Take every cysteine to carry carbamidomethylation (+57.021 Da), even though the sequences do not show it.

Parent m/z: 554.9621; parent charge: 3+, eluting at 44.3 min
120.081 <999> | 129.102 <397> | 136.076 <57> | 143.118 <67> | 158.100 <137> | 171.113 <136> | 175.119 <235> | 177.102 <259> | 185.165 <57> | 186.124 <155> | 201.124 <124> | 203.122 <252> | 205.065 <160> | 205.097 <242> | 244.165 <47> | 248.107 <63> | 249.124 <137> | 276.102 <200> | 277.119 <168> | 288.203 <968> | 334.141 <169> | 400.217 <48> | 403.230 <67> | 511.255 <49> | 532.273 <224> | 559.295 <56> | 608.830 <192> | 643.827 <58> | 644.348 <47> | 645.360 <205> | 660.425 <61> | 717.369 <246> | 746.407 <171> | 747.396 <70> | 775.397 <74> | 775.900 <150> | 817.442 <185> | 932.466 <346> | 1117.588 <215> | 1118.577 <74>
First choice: LGFEVGKDATLEDLR, confident, 99%
Mods: none; Monoisotopic mass: 1661.8625 Da; Intensity explained: 70%; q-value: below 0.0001; Protein match: Glutamate synthase (NADPH) small chain GltD (gltD, A0A0H3CCY2); Location: 216-230; Precursor neutral mass: 1661.864 Da
Assignments:
120.081 <999> [imm. F] | 129.102 <397> [unknown] | 136.076 <57> [unknown] | 143.118 <67> [a2] | 158.100 <137> [unknown] | 171.113 <136> [b2] | 175.119 <235> [y1] | 177.102 <259> [internal GF-CO] | 185.165 <57> [unknown] | 186.124 <155> [internal GK] | 201.124 <124> [unknown] | 203.122 <252> [unknown] | 205.065 <160> [unknown] | 205.097 <242> [internal GF] | 244.165 <47> [unknown] | 248.107 <63> [unknown] | 249.124 <137> [internal FE-CO] | 276.102 <200> [unknown] | 277.119 <168> [internal FE] | 288.203 <968> [y2] | 334.141 <169> [internal GFE] | 400.217 <48> [y7-H2O++] | 403.230 <67> [y3] | 511.255 <49> [unknown] | 532.273 <224> [y4] | 559.295 <56> [y10++] | 608.830 <192> [y11++] | 643.827 <58> [unknown] | 644.348 <47> [unknown] | 645.360 <205> [y5] | 660.425 <61> [unknown] | 717.369 <246> [unknown] | 746.407 <171> [y6] | 747.396 <70> [unknown] | 775.397 <74> [y14++] | 775.900 <150> [unknown] | 817.442 <185> [y7] | 932.466 <346> [y8] | 1117.588 <215> [y10] | 1118.577 <74> [unknown]

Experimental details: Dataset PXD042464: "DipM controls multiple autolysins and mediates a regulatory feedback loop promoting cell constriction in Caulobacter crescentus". The specimen is from Caulobacter vibrioides. Sample conditions: strain: NA1000 derivative; material: cells; extract: anti-FLAG co-immunoprecipitation after formaldehyde crosslinking. The protease used was trypsin. Fragmentation by HCD; spectra measured on Q Exactive Plus.